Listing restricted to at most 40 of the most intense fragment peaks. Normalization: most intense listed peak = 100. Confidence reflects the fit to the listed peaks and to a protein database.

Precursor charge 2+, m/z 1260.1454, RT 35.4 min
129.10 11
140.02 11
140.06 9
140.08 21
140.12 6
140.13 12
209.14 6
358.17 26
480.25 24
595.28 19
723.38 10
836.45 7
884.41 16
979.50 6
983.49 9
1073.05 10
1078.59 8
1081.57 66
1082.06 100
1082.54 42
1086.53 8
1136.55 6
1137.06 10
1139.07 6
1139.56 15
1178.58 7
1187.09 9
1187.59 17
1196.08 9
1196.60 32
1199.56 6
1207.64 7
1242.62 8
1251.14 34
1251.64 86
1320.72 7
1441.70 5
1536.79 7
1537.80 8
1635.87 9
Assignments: 480.25 y4 | 595.28 y5 | 723.38 y6 | 836.45 y7 | 1078.59 y9 | 1207.64 y10 | 1320.72 y11 | 1536.79 y13 | 1635.87 y14 | 1081.57 y19++ | 1139.07 y20++ | 1196.08 y21++ | 358.17 b3 | 884.41 b8 | 983.49 b9 | 1199.56 b11 | 1441.70 b13 | 1136.55 b20++ | 1187.09 b21++ | 129.10 y1-H2O | 1073.05 y19-NH3++ | 1187.59 y21-NH3++ | 1178.58 b21-NH3++ | 1251.14 precursor-H2O++ | 1251.64 precursor-NH3++ | 1137.06 b20++ isotope | 1537.80 y13 isotope
Leading candidate: KNDPLNSDVSEIENKLKDMTTK (prob. 99%)
PTMs: none; Formula: C105H179N29O40S; Theoretical neutral mass: 2518.2585 Da; Order taken from the database: P4-D8, S10-E11, N14-K15, M19-T20

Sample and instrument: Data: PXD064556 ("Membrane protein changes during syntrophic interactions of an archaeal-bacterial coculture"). Species listed for the study: Nitratidesulfovibrio vulgaris str. Hildenborough and Methanococcus maripaludis S2. Sample details: treatment: monoculture; material: whole cells; medium: CCMA medium, anaerobic, 37 °C; time: stationary phase. The protease here was trypsin. The mass spectrometer used was Orbitrap Exploris 480, with HCD as the fragmentation method.